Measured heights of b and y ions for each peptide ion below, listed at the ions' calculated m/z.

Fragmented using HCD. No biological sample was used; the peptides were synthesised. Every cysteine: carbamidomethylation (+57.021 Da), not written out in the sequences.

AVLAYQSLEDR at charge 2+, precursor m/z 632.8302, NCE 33
Masse 171.113 Int. 0.80 b2,
Masse 175.119 Int. 0.26 y1,
Masse 284.197 Int. 0.61 b3,
Masse 290.146 Int. 0.18 y2,
Masse 355.234 Int. 0.20 b4,
Masse 374.185 Int. 0.01 y6++,
Masse 419.188 Int. 0.08 y3,
Masse 455.717 Int. 0.04 y7++,
Masse 532.273 Int. 0.12 y4,
Masse 619.305 Int. 0.65 y5,
Masse 747.363 Int. 0.54 y6,
Masse 910.427 Int. 1.00 y7,
Masse 981.464 Int. 0.93 y8,
Masse 1094.548 Int. 0.52 y9

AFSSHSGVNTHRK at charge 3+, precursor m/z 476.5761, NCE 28
Masse 147.113 Int. 0.02 y1,
Masse 219.113 Int. 0.15 b2,
Masse 271.164 Int. 0.02 y4++,
Masse 303.214 Int. 0.02 y2,
Masse 306.145 Int. 0.02 b3,
Masse 328.185 Int. 0.04 y5++,
Masse 406.230 Int. 0.01 y7++,
Masse 440.273 Int. 0.06 y3,
Masse 449.746 Int. 0.10 y8++,
Masse 518.276 Int. 0.16 y9++,
Masse 541.320 Int. 0.03 y4,
Masse 561.792 Int. 0.19 y10++,
Masse 605.308 Int. 1.00 y11++,
Masse 641.308 Int. 0.02 b12++,
Masse 655.363 Int. 0.07 y5,
Masse 674.289 Int. 0.02 b7,
Masse 678.842 Int. 0.14 y12++,
Masse 773.358 Int. 0.01 b8,
Masse 811.453 Int. 0.04 y7,
Masse 898.485 Int. 0.05 y8

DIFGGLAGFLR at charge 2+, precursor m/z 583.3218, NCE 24
Masse 175.119 Int. 0.04 y1,
Masse 229.118 Int. 0.34 b2,
Masse 288.203 Int. 0.03 y2,
Masse 376.187 Int. 0.16 b3,
Masse 433.208 Int. 0.04 b4,
Masse 435.271 Int. 0.02 y3,
Masse 469.266 Int. 0.38 y9++,
Masse 490.230 Int. 0.08 b5,
Masse 492.293 Int. 0.38 y4,
Masse 563.330 Int. 0.43 y5,
Masse 603.314 Int. 0.03 b6,
Masse 674.351 Int. 0.04 b7,
Masse 676.414 Int. 0.10 y6,
Masse 733.436 Int. 0.38 y7,
Masse 790.457 Int. 1.00 y8,
Masse 937.525 Int. 0.51 y9

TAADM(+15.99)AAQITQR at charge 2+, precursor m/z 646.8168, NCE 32
Masse 173.092 Int. 0.76 b2,
Masse 175.119 Int. 0.34 y1,
Masse 244.129 Int. 0.16 b3,
Masse 303.178 Int. 0.18 y2,
Masse 359.156 Int. 0.19 b4,
Masse 404.225 Int. 0.65 y3,
Masse 467.742 Int. 0.11 y8++,
Masse 506.192 Int. 0.05 b5,
Masse 517.309 Int. 0.49 y4,
Masse 525.256 Int. 0.04 y9++,
Masse 560.774 Int. 0.04 y10++,
Masse 577.229 Int. 0.05 b6,
Masse 645.368 Int. 0.65 y5,
Masse 648.266 Int. 0.04 b7,
Masse 716.405 Int. 1.00 y6,
Masse 776.324 Int. 0.04 b8,
Masse 787.442 Int. 0.83 y7,
Masse 889.408 Int. 0.04 b9,
Masse 934.477 Int. 0.26 y8,
Masse 1049.504 Int. 0.31 y9,
Masse 1120.542 Int. 0.18 y10

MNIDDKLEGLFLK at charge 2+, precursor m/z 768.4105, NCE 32
Masse 147.113 Int. 0.55 y1,
Masse 246.091 Int. 1.00 b2,
Masse 260.197 Int. 0.50 y2,
Masse 359.175 Int. 0.14 b3,
Masse 407.265 Int. 0.38 y3,
Masse 474.202 Int. 0.08 b4,
Masse 520.349 Int. 0.08 y4,
Masse 531.813 Int. 0.11 y9++,
Masse 565.282 Int. 0.05 b10++,
Masse 577.371 Int. 0.30 y5,
Masse 589.229 Int. 0.09 b5,
Masse 589.327 Int. 0.15 y10++,
Masse 645.869 Int. 0.26 y11++,
Masse 702.890 Int. 0.36 y12++,
Masse 706.413 Int. 0.24 y6,
Masse 819.497 Int. 0.32 y7,
Masse 830.408 Int. 0.08 b7,
Masse 947.592 Int. 0.18 y8,
Masse 959.450 Int. 0.06 b8,
Masse 1016.472 Int. 0.08 b9,
Masse 1062.619 Int. 0.23 y9,
Masse 1129.556 Int. 0.20 b10,
Masse 1177.646 Int. 0.55 y10,
Masse 1276.624 Int. 0.14 b11,
Masse 1290.730 Int. 0.14 y11